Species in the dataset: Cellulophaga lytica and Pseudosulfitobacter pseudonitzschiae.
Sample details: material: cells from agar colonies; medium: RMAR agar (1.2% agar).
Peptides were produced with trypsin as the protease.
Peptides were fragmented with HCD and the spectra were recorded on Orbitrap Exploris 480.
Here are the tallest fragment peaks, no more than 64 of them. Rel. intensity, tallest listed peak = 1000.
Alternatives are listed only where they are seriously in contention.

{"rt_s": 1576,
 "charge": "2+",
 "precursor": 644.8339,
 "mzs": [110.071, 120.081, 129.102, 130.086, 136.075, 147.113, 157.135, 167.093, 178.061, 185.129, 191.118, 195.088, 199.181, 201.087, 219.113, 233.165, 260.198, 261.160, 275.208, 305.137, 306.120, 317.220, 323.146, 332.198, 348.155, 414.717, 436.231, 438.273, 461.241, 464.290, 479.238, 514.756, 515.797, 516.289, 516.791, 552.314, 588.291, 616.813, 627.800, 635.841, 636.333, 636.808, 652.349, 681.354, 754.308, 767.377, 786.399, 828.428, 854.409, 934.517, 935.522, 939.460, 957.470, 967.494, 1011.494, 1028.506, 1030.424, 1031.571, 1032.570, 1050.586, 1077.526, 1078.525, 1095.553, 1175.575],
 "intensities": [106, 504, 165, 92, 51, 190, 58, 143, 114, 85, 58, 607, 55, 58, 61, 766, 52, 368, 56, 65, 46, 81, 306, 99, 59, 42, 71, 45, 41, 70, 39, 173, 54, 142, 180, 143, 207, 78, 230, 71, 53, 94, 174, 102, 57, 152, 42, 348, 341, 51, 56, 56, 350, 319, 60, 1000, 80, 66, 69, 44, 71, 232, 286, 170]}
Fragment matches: {"y1": 147.113, "y2": 275.208, "y3": 438.273, "y4": 552.314, "y5": 681.354, "y6": 828.428, "y6^2+": 414.717, "y7": 957.470, "y7^2+": 479.238, "y8": 1028.506, "y8^2+": 514.756, "y9": 1175.575, "y9^2+": 588.291, "b2": 261.160, "b3": 332.198, "b4": 461.241, "y1-H2O": 129.102, "y1-NH3": 130.086, "y7-H2O": 939.460, "a2": 233.165, "int FA-CO": 191.118, "int AE": 201.087, "int FA": 219.113, "int FAE": 348.155, "imm. F": 120.081, "imm. Y": 136.075}
Proposed sequence: LFAEFENYKK [99%]
Elemental formula: C62H89N13O17
Precursor error: +2.6 ppm
Intensity explained: 52%
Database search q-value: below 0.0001
Protein: Protein GrpE (grpE, F0RHR0)
Location: 57-66
Residues whose order the peaks leave open: none